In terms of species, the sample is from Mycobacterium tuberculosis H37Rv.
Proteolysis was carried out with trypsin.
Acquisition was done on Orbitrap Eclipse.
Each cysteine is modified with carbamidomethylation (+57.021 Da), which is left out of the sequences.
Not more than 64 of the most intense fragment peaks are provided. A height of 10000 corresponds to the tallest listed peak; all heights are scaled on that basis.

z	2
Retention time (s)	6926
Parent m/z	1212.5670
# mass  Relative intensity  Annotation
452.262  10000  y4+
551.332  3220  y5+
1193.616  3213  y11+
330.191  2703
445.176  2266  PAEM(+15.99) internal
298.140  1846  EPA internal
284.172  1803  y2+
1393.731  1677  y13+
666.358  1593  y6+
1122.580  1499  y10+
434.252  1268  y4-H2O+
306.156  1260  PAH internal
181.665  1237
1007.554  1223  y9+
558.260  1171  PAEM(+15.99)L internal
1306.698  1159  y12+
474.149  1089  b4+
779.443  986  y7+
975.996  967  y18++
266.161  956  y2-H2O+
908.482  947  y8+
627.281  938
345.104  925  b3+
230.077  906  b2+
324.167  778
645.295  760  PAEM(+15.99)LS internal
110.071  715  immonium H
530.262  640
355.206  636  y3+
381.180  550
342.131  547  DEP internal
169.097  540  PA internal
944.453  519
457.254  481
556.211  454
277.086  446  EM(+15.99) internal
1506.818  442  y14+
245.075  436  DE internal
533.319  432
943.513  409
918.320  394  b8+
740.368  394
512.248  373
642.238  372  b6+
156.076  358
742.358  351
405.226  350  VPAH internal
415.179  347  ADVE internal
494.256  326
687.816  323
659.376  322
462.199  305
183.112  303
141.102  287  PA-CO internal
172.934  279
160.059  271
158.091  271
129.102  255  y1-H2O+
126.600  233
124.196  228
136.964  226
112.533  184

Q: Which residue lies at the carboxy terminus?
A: That is lysine (K).

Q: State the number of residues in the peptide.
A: The peptide is 22 residues long.

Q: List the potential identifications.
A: NDDEPAEM(+15.99)LSIADVEIDVPAHK (99%)

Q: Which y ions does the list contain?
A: y2, y3, y4, y5, y6, y7, y8, y9, y10, y11, y12, y13, y14 and y18.